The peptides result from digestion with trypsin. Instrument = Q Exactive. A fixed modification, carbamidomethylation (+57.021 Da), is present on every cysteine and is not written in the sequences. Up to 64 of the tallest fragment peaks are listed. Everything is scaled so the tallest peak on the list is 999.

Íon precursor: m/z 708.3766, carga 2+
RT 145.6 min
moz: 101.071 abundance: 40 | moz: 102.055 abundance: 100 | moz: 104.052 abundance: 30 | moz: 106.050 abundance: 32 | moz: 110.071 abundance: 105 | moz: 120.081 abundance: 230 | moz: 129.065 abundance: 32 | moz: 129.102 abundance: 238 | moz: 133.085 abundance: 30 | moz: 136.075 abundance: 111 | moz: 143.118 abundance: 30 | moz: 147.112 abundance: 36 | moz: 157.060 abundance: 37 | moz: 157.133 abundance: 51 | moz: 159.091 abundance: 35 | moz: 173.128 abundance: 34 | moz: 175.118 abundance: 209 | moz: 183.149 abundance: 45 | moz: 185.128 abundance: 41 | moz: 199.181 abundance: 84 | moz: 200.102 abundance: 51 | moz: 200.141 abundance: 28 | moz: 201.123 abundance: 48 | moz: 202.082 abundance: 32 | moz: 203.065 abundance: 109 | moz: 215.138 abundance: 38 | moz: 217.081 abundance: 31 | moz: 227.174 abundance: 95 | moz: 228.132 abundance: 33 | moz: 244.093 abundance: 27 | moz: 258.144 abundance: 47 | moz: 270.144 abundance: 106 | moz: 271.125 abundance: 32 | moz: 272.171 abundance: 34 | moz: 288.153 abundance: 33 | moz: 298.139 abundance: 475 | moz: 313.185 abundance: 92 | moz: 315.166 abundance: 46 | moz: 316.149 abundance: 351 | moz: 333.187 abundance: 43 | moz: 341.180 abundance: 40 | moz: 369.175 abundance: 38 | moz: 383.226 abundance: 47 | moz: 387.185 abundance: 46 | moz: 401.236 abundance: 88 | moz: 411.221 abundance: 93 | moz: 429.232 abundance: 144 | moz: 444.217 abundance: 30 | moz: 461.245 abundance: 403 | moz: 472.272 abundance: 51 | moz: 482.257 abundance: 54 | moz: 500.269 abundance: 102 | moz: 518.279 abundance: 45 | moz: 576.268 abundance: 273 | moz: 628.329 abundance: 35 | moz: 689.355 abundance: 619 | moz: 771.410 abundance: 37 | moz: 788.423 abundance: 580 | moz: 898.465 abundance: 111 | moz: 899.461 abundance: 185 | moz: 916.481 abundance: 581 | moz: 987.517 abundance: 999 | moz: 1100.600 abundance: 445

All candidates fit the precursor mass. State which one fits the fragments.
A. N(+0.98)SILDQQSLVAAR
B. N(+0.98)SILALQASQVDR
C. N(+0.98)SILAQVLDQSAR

Answer: C, N(+0.98)SILAQVLDQSAR. Matching b and y ions: 6 for A, 8 for B and 14 for C.

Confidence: very strong
Fragment ions: 101.071 = imm Q | 157.133 = LA-CO internal | 173.128 = SI-CO internal | 175.118 = y1 | 185.128 = LA internal | 199.181 = IL-CO internal | 200.102 = AQ internal | 200.141 = QV-CO internal | 201.123 = SI internal | 203.065 = b2 | 227.174 = IL internal | 228.132 = QV internal | 244.093 = DQ internal | 288.153 = a3 | 298.139 = b3-H2O | 313.185 = LAQ internal | 316.149 = b3 | 333.187 = y3 | 401.236 = a4 | 411.221 = b4-H2O | 429.232 = b4 | 444.217 = y4-NH3 | 461.245 = y4 | 472.272 = a5 | 482.257 = b5-H2O | 500.269 = b5 | 576.268 = y5 | 628.329 = b6 | 689.355 = y6 | 788.423 = y7 | 898.465 = y8-H2O | 899.461 = y8-NH3 | 916.481 = y8 | 987.517 = y9 | 1100.600 = y10